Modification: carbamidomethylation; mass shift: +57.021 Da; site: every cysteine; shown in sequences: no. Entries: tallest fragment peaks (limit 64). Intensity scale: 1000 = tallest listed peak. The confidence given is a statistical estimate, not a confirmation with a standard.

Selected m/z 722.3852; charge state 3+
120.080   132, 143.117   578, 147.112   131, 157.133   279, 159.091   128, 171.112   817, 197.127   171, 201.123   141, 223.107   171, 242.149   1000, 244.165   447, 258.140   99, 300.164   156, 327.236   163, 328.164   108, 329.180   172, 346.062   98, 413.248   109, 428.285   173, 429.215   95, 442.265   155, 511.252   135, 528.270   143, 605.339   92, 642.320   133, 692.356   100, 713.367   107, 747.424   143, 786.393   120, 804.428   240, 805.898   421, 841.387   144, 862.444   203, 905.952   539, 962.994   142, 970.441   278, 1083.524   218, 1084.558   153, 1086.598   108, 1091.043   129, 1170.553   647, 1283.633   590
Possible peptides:
1. GLAISLGGNVLSLECSHAAAPK 99%
Mods: only the fixed ones; Intensity explained: 64%; Cleavages seen: 12 of 21; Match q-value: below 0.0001; Protein match: RING-type domain-containing protein (CELE_R74.8, O45722); Position in protein: 304-325; Species: Caenorhabditis elegans; Order not shown by the fragments: G1-L2, G7-V10, C15-A20
Fragment matches:
- 143.117: a2
- 147.112: y1
- 171.112: b2
- 201.123: internal-IS
- 242.149: b3
- 244.165: y2
- 442.265: b5
- 642.320: y12^2+
- 805.898: y16^2+
- 841.387: y8
- 862.444: y17^2+
- 905.952: y18^2+
- 970.441: y9
- 1083.524: y10
- 1170.553: y11
- 1283.633: y12

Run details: The sample analysed here came from Caenorhabditis elegans. Recorded for this sample: material: embryos; treatment: heat stress (26 °C); extract: GFP-Trap immunoprecipitation. The sample was digested using trypsin. Fragmentation by HCD; spectra measured on Orbitrap Exploris 480.